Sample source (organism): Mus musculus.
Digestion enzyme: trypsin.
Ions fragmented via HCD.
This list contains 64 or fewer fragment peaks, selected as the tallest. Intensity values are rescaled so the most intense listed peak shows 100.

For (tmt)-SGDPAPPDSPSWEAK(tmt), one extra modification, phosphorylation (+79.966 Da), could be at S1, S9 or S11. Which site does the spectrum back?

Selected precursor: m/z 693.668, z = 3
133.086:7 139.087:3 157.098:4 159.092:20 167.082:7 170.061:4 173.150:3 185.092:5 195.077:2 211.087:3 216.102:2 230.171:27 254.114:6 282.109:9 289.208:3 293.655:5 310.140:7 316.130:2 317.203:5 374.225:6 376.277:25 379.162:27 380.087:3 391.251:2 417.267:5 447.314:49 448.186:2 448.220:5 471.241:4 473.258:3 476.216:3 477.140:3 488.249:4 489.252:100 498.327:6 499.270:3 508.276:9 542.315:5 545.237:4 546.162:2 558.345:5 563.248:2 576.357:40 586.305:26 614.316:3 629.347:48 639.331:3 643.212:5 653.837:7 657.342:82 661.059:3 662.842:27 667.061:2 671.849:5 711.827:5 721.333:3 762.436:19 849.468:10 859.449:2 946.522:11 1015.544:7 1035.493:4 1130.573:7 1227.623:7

Assigned site S9: (tmt)-SGDPAPPDS(ph)PSWEAK(tmt). Compatible with y5 at 849.468 and y6 at 946.522: S9. Not compatible: S11. Evidence: b3 at 489.252, b4 at 586.305 and b5 at 657.342. Fits S9. Does not fit S1.

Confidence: 0.99
Assigned peaks: 157.098 (internal PS-CO); 159.092 (Imm-W); 167.082 (internal PS-H2O); 185.092 (internal PS); 230.171 (tag ion); 289.208 (a1); 310.140 (internal PPD); 316.130 (internal WE); 317.203 (b1); 374.225 (b2); 376.277 (y1); 380.087 (internal PDS(ph)); 447.314 (y2); 471.241 (b3-H2O); 477.140 (internal PPDS(ph)); 489.252 (b3); 508.276 (y7-H3PO4^2); 558.345 (y3-H2O); 576.357 (y3); 586.305 (b4); 614.316 (y9-H3PO4^2); 629.347 (a5); 639.331 (b5-H2O); 657.342 (b5); 662.842 (y10-H3PO4^2); 711.827 (y10^2); 762.436 (y4); 849.468 (y5); 946.522 (y6); 1015.544 (y7-H3PO4); 1035.493 (b9-H3PO4); 1130.573 (y8-H3PO4); 1227.623 (y9-H3PO4)